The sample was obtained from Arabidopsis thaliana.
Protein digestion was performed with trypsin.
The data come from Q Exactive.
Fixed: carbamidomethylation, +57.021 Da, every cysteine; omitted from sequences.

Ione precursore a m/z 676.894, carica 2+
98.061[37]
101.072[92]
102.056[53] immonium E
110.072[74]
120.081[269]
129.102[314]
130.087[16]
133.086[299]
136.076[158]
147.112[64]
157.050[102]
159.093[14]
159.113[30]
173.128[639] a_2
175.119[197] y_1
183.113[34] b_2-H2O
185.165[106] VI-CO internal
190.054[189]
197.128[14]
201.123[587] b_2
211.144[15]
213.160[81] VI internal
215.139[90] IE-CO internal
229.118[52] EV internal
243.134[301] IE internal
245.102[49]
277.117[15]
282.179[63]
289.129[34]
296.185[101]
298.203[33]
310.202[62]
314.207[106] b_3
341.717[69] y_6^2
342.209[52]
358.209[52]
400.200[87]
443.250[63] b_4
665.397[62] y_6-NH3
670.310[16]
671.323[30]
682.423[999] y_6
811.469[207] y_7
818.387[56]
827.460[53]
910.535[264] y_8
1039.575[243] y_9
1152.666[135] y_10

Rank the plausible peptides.
TVIEVEPPSLLR
Conf.: 0.99

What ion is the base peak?
Ion: y_6. m/z: 682.423. Corresponds to the last 6 residues (PPSLLR), charge 1+.

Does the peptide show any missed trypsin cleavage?
Zero.

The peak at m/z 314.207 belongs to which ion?
Identity of m/z 314.207: b_3 - the first 3 residues (TVI), charge 1+.

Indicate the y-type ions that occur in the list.
y1, y6, y7, y8, y9 and y10.